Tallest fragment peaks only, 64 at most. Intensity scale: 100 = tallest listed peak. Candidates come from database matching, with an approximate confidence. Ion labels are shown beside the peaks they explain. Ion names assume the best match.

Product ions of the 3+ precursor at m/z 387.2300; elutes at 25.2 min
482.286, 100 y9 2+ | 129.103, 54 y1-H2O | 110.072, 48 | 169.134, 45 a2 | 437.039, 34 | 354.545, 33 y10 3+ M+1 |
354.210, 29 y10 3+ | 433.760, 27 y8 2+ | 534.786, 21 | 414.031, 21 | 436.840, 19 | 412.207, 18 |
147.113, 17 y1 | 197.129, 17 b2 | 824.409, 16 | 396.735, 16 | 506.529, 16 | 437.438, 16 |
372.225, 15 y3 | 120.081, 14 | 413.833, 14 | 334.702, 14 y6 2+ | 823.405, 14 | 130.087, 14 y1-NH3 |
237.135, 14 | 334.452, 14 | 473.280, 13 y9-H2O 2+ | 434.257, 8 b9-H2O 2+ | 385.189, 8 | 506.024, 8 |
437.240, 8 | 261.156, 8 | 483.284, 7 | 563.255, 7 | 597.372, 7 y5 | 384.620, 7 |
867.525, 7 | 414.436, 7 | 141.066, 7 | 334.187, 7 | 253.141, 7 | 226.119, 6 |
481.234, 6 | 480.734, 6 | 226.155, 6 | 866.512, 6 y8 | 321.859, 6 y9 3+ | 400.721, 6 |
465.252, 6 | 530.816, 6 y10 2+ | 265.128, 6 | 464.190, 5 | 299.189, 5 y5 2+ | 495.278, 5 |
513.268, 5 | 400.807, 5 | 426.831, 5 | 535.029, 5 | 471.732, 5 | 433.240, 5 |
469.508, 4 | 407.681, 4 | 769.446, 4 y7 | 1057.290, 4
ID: VPPPTAPKPQK
Est. probability: 90%
Other contenders: none
Monoisotopic mass: 1158.6761 Da
Matched intensity: 47%
Organism: Homo sapiens

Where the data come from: Species: Homo sapiens. Fragment ions were generated by HCD.